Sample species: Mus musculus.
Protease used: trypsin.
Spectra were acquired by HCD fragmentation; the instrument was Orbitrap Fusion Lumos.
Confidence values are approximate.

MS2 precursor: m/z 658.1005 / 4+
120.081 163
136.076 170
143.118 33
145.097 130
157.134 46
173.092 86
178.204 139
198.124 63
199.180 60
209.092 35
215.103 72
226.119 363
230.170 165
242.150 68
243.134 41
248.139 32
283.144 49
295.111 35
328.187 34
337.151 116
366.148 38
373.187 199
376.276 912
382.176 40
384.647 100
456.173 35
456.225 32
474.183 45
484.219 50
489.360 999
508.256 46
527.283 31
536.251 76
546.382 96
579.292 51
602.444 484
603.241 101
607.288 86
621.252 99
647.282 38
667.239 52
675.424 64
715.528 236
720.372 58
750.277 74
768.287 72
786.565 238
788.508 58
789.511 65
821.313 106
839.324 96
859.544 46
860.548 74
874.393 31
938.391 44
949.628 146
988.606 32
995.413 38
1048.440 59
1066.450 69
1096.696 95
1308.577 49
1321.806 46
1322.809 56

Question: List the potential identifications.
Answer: TADGEFM(ox)AVGAIEPQFYALLLK(tmt) (near certain, 99%)

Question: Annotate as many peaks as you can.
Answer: 120.081: imm F, 136.076: imm Y, 145.097: a2, 173.092: b2, 198.124: internal PQ-CO, 226.119: internal PQ, 230.170: whole tag, 242.150: internal GAI, 243.134: internal IE, 295.111: internal FM(ox), 366.148: internal FM(ox)A, 373.187: internal PQF, 376.276: y1, 382.176: internal FYA, 456.173: b5-H2O, 474.183: b5, 489.360: y2, 536.251: internal PQFY, 602.444: y3, 603.241: b6-H2O, 607.288: internal PQFYA, 621.252: b6, 715.528: y4, 720.372: internal PQFYAL, 750.277: b7-H2O, 768.287: b7, 786.565: y5, 821.313: b8-H2O, 839.324: b8, 874.393: b9-CH4SO, 938.391: b9, 949.628: y6, 995.413: b10, 1048.440: b11-H2O, 1066.450: b11, 1096.696: y7, 1308.577: b13, 1321.806: y9, 1322.809: y9 isotope

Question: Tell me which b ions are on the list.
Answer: b2, b5, b6, b7, b8, b9, b10, b11 and b13.

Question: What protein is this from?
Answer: Alpha-methylacyl-CoA racemase (Amacr, O09174), residues 224 to 245.

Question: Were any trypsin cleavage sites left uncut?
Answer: The peptide contains none.